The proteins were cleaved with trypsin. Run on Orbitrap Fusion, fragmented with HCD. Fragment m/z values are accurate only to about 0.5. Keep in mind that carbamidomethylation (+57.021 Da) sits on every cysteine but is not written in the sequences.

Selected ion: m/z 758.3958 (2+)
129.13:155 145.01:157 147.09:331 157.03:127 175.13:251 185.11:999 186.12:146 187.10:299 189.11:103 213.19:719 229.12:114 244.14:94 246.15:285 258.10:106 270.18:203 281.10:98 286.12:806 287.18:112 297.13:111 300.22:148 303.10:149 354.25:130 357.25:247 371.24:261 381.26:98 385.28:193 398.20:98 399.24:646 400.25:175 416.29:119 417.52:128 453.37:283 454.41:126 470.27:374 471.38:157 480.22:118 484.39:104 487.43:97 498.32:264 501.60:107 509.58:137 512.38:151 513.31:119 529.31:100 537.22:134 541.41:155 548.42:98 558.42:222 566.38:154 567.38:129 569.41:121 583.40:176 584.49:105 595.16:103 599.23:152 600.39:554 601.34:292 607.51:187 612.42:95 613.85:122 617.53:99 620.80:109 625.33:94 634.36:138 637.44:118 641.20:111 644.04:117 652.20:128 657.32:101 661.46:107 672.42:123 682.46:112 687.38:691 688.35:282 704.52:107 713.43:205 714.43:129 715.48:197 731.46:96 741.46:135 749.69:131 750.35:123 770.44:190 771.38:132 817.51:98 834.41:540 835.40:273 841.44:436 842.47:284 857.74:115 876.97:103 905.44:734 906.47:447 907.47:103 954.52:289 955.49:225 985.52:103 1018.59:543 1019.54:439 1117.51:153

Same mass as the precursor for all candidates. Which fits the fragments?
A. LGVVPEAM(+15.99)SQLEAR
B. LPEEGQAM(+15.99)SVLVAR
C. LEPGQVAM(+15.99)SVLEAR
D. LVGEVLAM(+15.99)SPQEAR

The answer is D, LVGEVLAM(+15.99)SPQEAR. b and y ions matched to peaks: 4 for A, 3 for B, 4 for C and 17 for D.

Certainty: 0.99
Fragment ions: 175.13: y1, 185.11: a2, 213.19: b2, 229.12: y2-NH3, 246.15: y2, 270.18: b3, 357.25: y3-H2O, 371.24: a4, 381.26: b4-H2O, 399.24: b4, 400.25: b4 13C, 453.37: y8 2+, 480.22: b5-H2O, 498.32: b5, 600.39: y5, 601.34: y5 13C, 682.46: b7, 687.38: y6, 688.35: y6 13C, 749.69: prec-H2O 2+, 834.41: y7, 835.40: y7 13C, 905.44: y8, 906.47: y8 13C, 1018.59: y9, 1019.54: y9 13C, 1117.51: y10